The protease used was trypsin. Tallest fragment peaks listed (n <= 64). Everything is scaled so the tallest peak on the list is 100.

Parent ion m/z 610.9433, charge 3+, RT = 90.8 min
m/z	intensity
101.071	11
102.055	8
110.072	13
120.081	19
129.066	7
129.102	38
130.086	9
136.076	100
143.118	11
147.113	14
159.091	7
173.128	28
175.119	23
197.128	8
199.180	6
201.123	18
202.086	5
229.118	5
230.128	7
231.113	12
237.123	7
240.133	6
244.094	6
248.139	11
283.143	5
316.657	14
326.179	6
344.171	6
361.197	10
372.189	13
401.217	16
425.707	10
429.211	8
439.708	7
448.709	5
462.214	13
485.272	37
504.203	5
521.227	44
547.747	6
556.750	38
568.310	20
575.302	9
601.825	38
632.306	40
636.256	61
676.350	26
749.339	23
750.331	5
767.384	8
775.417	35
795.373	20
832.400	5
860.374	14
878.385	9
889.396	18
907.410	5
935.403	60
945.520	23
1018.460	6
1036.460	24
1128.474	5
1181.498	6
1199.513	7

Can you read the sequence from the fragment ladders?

The precursor is at m/z 610.9433, its charge is 3+, and its neutral mass is 1829.808 Da.

y ladder, starting at 19.018 for water plus a proton, read from the C-terminus:
y1 175.119: +156.101 = R
y2 361.197: +186.078 = W
y3 521.227: +160.030 = C(+57.02)
y4 636.256: +115.029 = D
y5 749.339: +113.083 = L/I
y6 878.385: +129.046 = maybe E
y7 935.403: +57.018 = G
y8 1036.460: +101.057 = T
y9 1199.513: +163.053 = Y
Whole peptide (MH+) minus the last y ion: 631.30 = a stretch that the mass alone does not identify

The b series is read from the N-terminus and starts from a proton (1.007):
b? 372.189: +371.182 = a stretch that the mass alone does not identify
b? 485.272: +113.083 = L/I
b? 632.306: +147.034 = M(+15.99)
b? 795.373: +163.067 = Y

These steps get as far as [gap 371.182]LM(ox)YTG[gap 129.046]LDC(cam)WR, leaving the gaps open. Leu and Ile weigh the same, so both are written L.

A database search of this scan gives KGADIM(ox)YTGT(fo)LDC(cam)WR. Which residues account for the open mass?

371.182 = KGAD (calculated 371.180)
129.046 = T(fo) (calculated 129.043)
Its calculated mass is 1829.808 Da, and the precursor gives 1829.808.

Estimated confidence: 0.85
Marked peaks: 101.071 (internal GA-CO) | 120.081 (b3-H2O^2) | 129.066 (internal GA) | 136.076 (immonium Y) | 159.091 (immonium W) | 175.119 (y1) | 201.123 (internal DI-CO) | 229.118 (internal DI) | 240.133 (b3-NH3) | 244.094 (internal GAD) | 316.657 (b6^2) | 344.171 (y2-NH3) | 361.197 (y2) | 372.189 (b4) | 439.708 (b8-H2O^2) | 448.709 (b8^2) | 485.272 (b5) | 504.203 (y3-NH3) | 521.227 (y3) | 568.310 (b6-CH4SO) | 632.306 (b6) | 636.256 (y4) | 749.339 (y5) | 795.373 (b7) | 860.374 (y6-H2O) | 878.385 (y6) | 935.403 (y7) | 1036.460 (y8) | 1181.498 (y9-H2O) | 1199.513 (y9)